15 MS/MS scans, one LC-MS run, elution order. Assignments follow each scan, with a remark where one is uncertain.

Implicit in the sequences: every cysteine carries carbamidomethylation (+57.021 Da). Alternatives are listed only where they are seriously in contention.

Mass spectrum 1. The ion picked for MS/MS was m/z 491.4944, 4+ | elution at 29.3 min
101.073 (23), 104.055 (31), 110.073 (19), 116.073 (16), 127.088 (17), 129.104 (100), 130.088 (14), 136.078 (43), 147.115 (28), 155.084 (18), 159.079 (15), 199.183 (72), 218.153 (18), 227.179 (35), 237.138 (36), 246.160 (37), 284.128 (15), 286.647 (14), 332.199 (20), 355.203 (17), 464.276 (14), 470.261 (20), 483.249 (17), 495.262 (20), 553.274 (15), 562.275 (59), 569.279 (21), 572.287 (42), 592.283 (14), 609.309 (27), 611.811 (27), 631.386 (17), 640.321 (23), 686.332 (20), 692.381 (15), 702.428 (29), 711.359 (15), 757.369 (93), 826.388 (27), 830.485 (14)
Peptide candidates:
* VHVHTEHPGEVMNYGQK at M+1 (prob. 0.90)
Mods: none
Share of listed intensity explained: 44%
Annotation: 129.104 = y1-H2O; 562.275 = b10(2+); 136.078 = immonium Y; 237.138 = b2; 104.055 = immonium M; 147.115 = y1; 609.309 = y5; 611.811 = b11(2+); 101.073 = immonium Q; 332.199 = y3; 495.262 = y4; 110.073 = immonium H; 284.128 = internal PGE; 553.274 = b10-H2O(2+); 592.283 = y5-NH3; 130.088 = y1-NH3

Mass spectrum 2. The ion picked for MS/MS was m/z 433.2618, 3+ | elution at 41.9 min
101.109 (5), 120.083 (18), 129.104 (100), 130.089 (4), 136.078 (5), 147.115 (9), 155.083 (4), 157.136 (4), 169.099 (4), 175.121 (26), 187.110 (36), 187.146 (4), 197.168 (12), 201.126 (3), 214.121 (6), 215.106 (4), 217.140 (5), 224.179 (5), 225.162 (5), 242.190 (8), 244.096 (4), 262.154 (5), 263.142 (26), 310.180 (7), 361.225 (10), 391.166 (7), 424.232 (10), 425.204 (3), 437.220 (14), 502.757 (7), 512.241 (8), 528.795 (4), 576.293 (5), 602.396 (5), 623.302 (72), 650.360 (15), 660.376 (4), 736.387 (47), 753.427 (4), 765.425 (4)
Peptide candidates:
* IKPGLEDLAVSR (prob. 0.98)
Mods: none
Share of listed intensity explained: 16%
Annotation: 175.121 = y1; 361.225 = y3; 242.190 = b2; 512.241 = internal PGLED; 262.154 = y2; 224.179 = b2-H2O; 101.109 = immonium K; 225.162 = b2-NH3; 528.795 = y10(2+); 753.427 = b7; 660.376 = y6

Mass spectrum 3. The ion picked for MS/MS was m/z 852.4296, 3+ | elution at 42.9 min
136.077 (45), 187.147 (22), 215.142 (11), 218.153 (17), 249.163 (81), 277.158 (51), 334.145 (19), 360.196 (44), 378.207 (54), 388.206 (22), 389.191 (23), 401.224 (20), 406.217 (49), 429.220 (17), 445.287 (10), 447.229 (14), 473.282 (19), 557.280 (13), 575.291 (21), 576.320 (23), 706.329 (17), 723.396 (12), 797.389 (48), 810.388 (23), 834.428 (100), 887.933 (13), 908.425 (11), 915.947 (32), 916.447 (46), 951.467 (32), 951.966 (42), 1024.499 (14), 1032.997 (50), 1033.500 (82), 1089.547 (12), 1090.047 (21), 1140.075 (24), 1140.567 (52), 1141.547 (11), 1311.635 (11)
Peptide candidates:
* LYTIYAGPDHIEGTVQPTHEDAK (prob. 0.40)
Annotation: 1033.500 = y19(2+) M+1; 249.163 = a2; 378.207 = b3; 1140.567 = y21(2+) M+1; 277.158 = b2; 1032.997 = y19(2+); 797.389 = y7; 916.447 = y17(2+) M+1; 136.077 = immonium Y; 360.196 = b3-H2O; 951.966 = y18(2+) M+1; 915.947 = y17(2+); 951.467 = y18(2+); 1140.075 = y21(2+); 187.147 = internal TI-CO; 1090.047 = y20(2+) M+1; 473.282 = b4-H2O; 218.153 = y2; 557.280 = b10-H2O(2+); 1089.547 = y20(2+); 908.425 = y8-NH3; 215.142 = internal TI; 1311.635 = y12

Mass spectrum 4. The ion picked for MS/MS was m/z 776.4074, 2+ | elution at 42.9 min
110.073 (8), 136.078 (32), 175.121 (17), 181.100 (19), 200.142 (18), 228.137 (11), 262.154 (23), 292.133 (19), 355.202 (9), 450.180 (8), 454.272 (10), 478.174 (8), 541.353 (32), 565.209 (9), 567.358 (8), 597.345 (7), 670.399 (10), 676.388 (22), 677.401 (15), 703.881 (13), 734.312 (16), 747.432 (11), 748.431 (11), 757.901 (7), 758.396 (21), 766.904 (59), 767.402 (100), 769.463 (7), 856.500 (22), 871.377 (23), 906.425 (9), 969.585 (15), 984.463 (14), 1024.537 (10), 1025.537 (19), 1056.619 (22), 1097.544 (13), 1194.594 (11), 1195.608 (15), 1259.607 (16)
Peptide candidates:
* GSPLVLLHGNGEDSR at M+1 (prob. 0.99)
Mods: none
Share of listed intensity explained: 43%
Annotation: 767.402 = precursor-NH3(2+); 766.904 = precursor-H2O(2+); 871.377 = y8; 262.154 = y2; 175.121 = y1; 734.312 = y7; 984.463 = y9; 703.881 = y13(2+); 1097.544 = y10; 454.272 = b5; 355.202 = b4; 567.358 = b6; 110.073 = immonium H

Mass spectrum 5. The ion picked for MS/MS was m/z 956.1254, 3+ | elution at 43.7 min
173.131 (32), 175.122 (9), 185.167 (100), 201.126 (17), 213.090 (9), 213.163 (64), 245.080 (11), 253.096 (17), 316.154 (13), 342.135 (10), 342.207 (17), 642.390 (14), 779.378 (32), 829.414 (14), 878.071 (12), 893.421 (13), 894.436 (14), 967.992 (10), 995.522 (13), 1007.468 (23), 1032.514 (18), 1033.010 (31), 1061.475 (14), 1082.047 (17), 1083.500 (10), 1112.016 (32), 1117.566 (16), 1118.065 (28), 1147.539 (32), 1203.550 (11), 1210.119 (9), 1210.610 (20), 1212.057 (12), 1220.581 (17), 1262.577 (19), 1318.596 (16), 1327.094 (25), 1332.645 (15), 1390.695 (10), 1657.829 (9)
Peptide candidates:
* LVETEAGTNYMHEGINVNNPNEYTR at M+1 (prob. 0.99)
Mods: none
Share of listed intensity explained: 55%
Annotation: 185.167 = a2; 213.163 = b2; 779.378 = y6; 1112.016 = y19(2+); 1147.539 = y20(2+); 1327.094 = y23(2+); 1007.468 = y8; 1262.577 = y22(2+); 342.207 = b3; 1220.581 = y10; 1318.596 = y23-NH3(2+); 893.421 = y7; 1212.057 = y21(2+); 1203.550 = y10-NH3; 1083.500 = y18(2+); 1390.695 = y12; 175.122 = y1

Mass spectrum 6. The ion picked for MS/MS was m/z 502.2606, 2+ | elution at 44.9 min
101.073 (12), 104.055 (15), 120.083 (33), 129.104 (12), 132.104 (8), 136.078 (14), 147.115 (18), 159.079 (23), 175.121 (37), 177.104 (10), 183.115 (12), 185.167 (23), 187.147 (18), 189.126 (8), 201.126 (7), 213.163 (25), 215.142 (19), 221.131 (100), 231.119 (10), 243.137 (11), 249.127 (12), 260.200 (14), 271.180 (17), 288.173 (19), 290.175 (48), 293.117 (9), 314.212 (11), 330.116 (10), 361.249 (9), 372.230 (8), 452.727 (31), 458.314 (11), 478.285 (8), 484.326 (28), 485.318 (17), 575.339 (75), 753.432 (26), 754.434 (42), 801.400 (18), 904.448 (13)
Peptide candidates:
* VMTD(-h2o)PFVGR (prob. 0.50)
* VMT(-h2o)DPFVGR (prob. 0.40)
Localization is not certain.
Annotation for the leading candidate: 575.339 = y5; 175.121 = y1; 120.083 = immonium F; 452.727 = y8(2+); 288.173 = y5(2+); 104.055 = immonium M; 904.448 = y8; 231.119 = b2; 330.116 = internal MTD(-h2o); 478.285 = y4

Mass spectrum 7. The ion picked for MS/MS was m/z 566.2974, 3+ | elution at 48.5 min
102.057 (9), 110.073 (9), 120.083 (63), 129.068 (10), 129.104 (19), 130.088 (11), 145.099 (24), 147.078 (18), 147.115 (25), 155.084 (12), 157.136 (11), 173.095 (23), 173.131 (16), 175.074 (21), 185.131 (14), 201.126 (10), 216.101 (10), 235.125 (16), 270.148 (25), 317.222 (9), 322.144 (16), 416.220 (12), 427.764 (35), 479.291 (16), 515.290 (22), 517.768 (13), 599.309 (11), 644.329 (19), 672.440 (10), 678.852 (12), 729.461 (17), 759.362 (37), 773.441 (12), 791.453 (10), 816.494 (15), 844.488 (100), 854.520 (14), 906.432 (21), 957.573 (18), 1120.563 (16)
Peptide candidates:
* ATAPHVTLFDEVD(-h2o)ATK (prob. 0.50)
* ATAPHVTLFDEVDAT(-h2o)K (prob. 0.35)
Localization is not certain.
Annotation for the leading candidate: 120.083 = immonium F; 759.362 = y7; 147.115 = y1; 270.148 = internal TAP; 145.099 = a2; 173.095 = b2; 515.290 = y5; 906.432 = y8; 129.104 = y1-H2O; 644.329 = y6; 1120.563 = y10; 173.131 = internal VT-CO; 155.084 = b2-H2O; 773.441 = b8-H2O; 416.220 = y4; 678.852 = y12(2+); 130.088 = y1-NH3; 791.453 = b8; 201.126 = internal VT; 102.057 = immonium E; 110.073 = immonium H

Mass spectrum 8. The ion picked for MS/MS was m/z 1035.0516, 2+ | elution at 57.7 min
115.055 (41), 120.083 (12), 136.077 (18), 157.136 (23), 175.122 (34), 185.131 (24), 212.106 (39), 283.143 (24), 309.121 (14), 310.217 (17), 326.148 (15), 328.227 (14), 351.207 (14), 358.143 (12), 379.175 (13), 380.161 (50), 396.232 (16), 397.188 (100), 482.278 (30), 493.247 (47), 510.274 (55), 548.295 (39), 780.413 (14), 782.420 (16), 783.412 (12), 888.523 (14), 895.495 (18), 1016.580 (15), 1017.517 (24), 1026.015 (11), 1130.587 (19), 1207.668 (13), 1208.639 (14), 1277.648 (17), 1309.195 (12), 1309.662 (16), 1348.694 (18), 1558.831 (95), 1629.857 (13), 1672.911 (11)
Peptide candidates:
* NPNALPIAFGADEQLLQEK at M+1 (prob. 0.90)
Mods: none
Share of listed intensity explained: 61%
Annotation: 397.188 = b4; 1558.831 = y14; 510.274 = b5; 380.161 = b4-NH3; 493.247 = b5-NH3; 212.106 = b2; 482.278 = a5; 283.143 = internal PNA; 185.131 = internal AL; 157.136 = internal AL-CO; 1130.587 = y10; 1348.694 = y12; 1277.648 = y11; 396.232 = internal PNAL; 326.148 = b3; 309.121 = b3-NH3; 379.175 = b4-H2O; 120.083 = immonium F

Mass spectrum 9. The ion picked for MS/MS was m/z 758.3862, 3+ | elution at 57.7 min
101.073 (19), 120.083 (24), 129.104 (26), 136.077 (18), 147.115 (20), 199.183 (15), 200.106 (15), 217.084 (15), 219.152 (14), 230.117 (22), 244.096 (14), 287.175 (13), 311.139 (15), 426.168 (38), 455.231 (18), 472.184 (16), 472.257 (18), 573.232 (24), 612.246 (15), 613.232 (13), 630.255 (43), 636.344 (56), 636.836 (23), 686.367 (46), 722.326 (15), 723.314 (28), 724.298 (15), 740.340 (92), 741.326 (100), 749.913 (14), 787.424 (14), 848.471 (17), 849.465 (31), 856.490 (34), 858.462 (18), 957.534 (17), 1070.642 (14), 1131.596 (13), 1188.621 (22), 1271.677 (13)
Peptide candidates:
* QAQDMAEAGADILVAHMGLTTK at M+2 (prob. 0.90)
Mods: none
Share of listed intensity explained: 21%
Annotation: 426.168 = b4-NH3; 849.465 = y17(2+); 129.104 = y1-H2O; 147.115 = y1; 101.073 = a1; 858.462 = y8; 957.534 = y9; 311.139 = b3-NH3; 200.106 = b2; 787.424 = y7

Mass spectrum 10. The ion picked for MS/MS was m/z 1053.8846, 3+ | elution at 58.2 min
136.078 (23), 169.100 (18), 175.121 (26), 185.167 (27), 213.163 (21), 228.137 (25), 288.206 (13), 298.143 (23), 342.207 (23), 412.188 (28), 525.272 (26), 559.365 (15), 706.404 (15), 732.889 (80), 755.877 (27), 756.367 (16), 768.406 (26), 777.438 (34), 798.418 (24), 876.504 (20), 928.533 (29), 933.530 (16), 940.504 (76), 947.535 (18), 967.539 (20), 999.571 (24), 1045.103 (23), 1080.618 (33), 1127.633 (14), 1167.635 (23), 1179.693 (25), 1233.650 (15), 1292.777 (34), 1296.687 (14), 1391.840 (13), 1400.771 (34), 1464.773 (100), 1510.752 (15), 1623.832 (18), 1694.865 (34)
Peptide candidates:
* VAGVDIQHIGDAGYGGLAPAENIYAM(ox)SLAIR at M+1 (prob. 0.90)
Mods: oxidation on M26
Share of listed intensity explained: 68%
Annotation: 1464.773 = y13; 732.889 = y13(2+); 940.504 = y8; 777.438 = y7; 1694.865 = b18; 1400.771 = y13-CH4SO; 412.188 = internal PAEN; 755.877 = b16(2+); 525.272 = internal PAENI; 175.121 = y1; 768.406 = y14(2+); 228.137 = b3; 1167.635 = y10; 298.143 = internal PAE; 136.078 = immonium Y; 876.504 = y8-CH4SO; 169.100 = internal AP; 1623.832 = b17; 933.530 = b9; 1233.650 = b13; 559.365 = y5; 1510.752 = b16; 706.404 = y6; 1296.687 = y11; 288.206 = y2

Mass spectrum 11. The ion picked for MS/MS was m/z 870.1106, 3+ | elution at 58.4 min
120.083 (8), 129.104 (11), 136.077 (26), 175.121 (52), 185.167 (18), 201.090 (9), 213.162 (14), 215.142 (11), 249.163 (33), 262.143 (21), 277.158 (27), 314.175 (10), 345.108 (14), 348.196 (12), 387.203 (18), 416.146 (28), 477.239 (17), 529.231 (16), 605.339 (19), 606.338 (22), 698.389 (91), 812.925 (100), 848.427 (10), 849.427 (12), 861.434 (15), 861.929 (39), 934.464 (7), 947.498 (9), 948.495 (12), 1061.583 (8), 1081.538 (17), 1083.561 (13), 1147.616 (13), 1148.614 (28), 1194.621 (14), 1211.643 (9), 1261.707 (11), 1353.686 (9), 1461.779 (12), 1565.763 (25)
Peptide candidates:
* VLFMDAGYIVEQGTPTEVFEHPK at M+1 (prob. 0.40)
Annotation: 136.077 = immonium Y; 185.167 = a2; 213.162 = b2; 1083.561 = y9; 120.083 = immonium F

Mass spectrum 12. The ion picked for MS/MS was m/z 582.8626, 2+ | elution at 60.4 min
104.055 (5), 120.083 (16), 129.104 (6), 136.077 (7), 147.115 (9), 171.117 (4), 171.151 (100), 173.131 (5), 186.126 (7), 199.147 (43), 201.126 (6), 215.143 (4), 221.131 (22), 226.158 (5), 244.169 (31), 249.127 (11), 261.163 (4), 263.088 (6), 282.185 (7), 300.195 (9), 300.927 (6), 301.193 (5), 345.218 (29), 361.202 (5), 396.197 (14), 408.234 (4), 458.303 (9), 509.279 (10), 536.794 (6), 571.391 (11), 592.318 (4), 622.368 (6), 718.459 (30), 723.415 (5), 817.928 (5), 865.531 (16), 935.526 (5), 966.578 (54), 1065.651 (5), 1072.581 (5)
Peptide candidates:
* VVTFFLITPK (prob. 0.99)
Mods: none
Share of listed intensity explained: 85%
Annotation: 171.151 = a2; 966.578 = y8; 199.147 = b2; 244.169 = y2; 718.459 = y6; 345.218 = y3; 221.131 = internal TF-CO; 865.531 = y7; 120.083 = immonium F; 396.197 = internal TFF; 571.391 = y5; 249.127 = internal TF; 509.279 = internal TFFL; 300.195 = b3; 458.303 = y4; 147.115 = y1; 282.185 = b3-H2O; 201.126 = internal VT; 129.104 = y1-H2O; 173.131 = internal VT-CO; 1065.651 = y9; 226.158 = y2-H2O; 215.143 = internal IT; 408.234 = internal FFL; 261.163 = internal FL

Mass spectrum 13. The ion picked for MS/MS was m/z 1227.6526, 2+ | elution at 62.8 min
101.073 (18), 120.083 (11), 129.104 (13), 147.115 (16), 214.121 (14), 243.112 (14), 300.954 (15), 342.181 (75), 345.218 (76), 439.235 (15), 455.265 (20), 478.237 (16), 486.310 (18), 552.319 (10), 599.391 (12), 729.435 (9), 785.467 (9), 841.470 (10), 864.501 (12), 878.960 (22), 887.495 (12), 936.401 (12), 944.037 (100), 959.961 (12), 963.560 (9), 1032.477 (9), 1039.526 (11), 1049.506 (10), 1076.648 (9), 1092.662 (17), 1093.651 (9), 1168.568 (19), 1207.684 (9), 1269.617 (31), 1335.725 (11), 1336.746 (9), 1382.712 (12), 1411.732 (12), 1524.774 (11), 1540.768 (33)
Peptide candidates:
* HQEYTEILVDPETIWPLEIK at M+1 (prob. 0.30)
Annotation: 147.115 = y1; 129.104 = y1-H2O; 1207.684 = y10-H2O; 785.467 = y6

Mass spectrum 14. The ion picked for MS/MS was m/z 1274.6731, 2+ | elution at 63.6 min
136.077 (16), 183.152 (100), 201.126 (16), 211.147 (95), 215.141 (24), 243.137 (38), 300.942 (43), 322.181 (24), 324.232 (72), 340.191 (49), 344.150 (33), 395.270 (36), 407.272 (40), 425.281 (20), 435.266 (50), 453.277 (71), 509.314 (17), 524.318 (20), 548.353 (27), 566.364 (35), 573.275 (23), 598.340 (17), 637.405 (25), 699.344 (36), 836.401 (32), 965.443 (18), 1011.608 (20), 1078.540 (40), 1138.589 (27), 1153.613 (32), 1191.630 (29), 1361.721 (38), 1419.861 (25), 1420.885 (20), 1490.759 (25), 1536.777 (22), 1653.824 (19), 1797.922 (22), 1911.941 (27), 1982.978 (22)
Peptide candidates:
* ELPIIANGSYEGLLLEHPSVYAY (prob. 0.99)
Mods: none
Share of listed intensity explained: 76%
Annotation: 183.152 = internal LP-CO; 211.147 = internal LP; 324.232 = internal LPI; 453.277 = b4; 435.266 = b4-H2O; 340.191 = b3; 1078.540 = y9; 1361.721 = y12; 243.137 = b2; 699.344 = y6; 395.270 = internal PIIA; 566.364 = b5; 1153.613 = y21(2+); 836.401 = y7; 1191.630 = y10; 548.353 = b5-H2O; 1911.941 = y17; 637.405 = b6; 1490.759 = y13; 322.181 = b3-H2O; 215.141 = a2; 1982.978 = y18; 425.281 = a4; 1653.824 = y14; 965.443 = y8; 509.314 = internal PIIAN; 136.077 = immonium Y

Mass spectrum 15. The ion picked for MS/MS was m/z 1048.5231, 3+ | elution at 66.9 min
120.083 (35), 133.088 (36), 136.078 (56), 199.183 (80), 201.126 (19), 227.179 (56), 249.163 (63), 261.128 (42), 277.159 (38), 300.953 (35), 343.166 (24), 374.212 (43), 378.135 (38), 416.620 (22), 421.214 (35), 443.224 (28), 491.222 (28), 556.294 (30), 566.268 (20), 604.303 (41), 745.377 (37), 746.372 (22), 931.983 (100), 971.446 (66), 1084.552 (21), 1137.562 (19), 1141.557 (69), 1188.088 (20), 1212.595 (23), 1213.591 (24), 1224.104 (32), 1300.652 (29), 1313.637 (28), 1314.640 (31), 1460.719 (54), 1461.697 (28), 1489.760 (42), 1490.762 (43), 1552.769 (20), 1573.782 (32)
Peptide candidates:
* YIGSYIATMN(deam)GVDAIIFTAGIGENDIHMR (prob. 0.60)
* YIGSYIATMNGVDAIIFTAGIGENDIHMR at M+1 (prob. 0.25)
A deamidated peptide is hard to tell from a heavier isotope of the unmodified one.
Annotation for the leading candidate: 199.183 = internal II-CO; 1141.557 = y10; 971.446 = y8; 249.163 = a2; 136.078 = immonium Y; 227.179 = internal II; 1460.719 = y13; 1490.762 = y28(2+); 277.159 = b2; 120.083 = immonium F; 421.214 = b4; 1224.104 = y23(2+); 1573.782 = y14; 1314.640 = y12 M+1; 443.224 = y3; 1313.637 = y12; 343.166 = internal NDI; 1213.591 = y11 M+1; 1212.595 = y11; 1552.769 = b15-H2O; 566.268 = b5-H2O

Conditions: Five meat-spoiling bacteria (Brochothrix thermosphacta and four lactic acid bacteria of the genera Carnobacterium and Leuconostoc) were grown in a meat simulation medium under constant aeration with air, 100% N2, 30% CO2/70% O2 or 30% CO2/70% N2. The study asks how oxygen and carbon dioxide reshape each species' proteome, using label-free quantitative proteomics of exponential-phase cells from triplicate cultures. Sample conditions: material: bacterial cells; medium: meat simulation medium; time: exponential growth phase. Peptides were generated by digestion with trypsin. MS instrument: Q Exactive HF-X | fragmentation: HCD.